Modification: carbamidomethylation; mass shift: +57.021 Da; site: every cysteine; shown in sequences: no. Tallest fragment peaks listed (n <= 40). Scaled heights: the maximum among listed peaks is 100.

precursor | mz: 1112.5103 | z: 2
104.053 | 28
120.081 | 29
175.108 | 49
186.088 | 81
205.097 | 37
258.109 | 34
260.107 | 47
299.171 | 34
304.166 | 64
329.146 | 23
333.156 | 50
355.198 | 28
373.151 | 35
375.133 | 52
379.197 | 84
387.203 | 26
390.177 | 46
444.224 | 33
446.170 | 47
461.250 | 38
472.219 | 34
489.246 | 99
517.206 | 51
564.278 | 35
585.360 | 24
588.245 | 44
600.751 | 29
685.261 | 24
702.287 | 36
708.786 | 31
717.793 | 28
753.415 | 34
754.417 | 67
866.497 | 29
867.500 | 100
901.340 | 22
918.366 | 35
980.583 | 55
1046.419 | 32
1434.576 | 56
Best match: MQDAATNSEQAATDLIGQFGVG
Probability: 0.90
Formula: C92H146N26O36S
Bond coverage: 8 of 21
Neutral mass: 2223.006 Da
Termini: one end was not made by the enzyme
Peak annotations: 104.05 [imm M], 120.08 [imm F], 175.11 [y(2)+], 258.11 [DAA internal], 260.11 [b(2)+], 299.17 [IGQ internal], 304.17 [FGV internal], 329.15 [EQA internal], 333.16 [GQF internal], 375.13 [b(3)+], 379.20 [y(4)+], 390.18 [GQFG internal], 446.17 [b(4)+], 517.21 [b(5)+], 564.28 [y(6)+], 1434.58 [b(14)+]

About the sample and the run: The sample was sourced from Actinia fragacea. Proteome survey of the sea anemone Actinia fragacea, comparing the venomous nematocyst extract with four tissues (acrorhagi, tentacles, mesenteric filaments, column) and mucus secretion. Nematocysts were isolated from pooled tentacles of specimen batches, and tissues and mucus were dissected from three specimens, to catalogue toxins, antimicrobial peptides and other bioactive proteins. Conditions of this sample: extract: SDT buffer protein extract, trypsin digest. Digestion: trypsin. The measurements used Q Exactive HF as the mass spectrometer and HCD for fragmentation.